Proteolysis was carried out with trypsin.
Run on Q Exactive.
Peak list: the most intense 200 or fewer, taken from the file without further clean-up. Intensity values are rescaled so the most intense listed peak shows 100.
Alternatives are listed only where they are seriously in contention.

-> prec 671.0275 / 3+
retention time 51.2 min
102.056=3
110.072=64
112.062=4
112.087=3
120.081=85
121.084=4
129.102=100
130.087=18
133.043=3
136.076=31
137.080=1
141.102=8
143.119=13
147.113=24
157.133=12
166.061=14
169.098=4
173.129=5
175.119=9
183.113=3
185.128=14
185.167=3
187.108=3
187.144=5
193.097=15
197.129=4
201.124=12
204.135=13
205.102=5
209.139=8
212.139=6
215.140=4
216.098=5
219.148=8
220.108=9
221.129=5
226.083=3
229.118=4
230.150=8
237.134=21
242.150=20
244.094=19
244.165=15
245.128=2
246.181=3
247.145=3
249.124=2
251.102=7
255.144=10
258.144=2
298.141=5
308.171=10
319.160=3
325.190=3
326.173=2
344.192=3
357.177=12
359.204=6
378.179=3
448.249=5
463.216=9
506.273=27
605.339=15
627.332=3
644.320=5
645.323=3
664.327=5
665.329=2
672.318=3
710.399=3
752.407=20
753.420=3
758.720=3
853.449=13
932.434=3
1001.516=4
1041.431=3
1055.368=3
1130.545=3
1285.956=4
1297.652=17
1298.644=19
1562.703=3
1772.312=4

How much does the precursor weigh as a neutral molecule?
Applying (m/z − 1.00728) × 3 yields 2010.061 Da.

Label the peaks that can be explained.
ion	m/z
y1	175.12
y3	359.20
y4	506.27
y5	605.34
y6	752.41
y7	853.45
y11	1297.65
b2	230.15
b3	344.19
y2-NH3	255.14
y4-NH3++	245.13
b2-H2O	212.14
internal PAE	298.14
internal NEI	357.18
immonium E	102.06
immonium R-NH3	112.09
immonium F	120.08
immonium F 13C	121.08

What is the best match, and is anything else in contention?
TKNEIKPAEFTFVFSPR
Conf.: 98%

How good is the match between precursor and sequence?
The calculated value is m/z 671.0264, and the resulting error is +1.6 ppm.

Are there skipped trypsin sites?
Total missed: 1 (after K2).

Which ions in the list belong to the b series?
b2 and b3.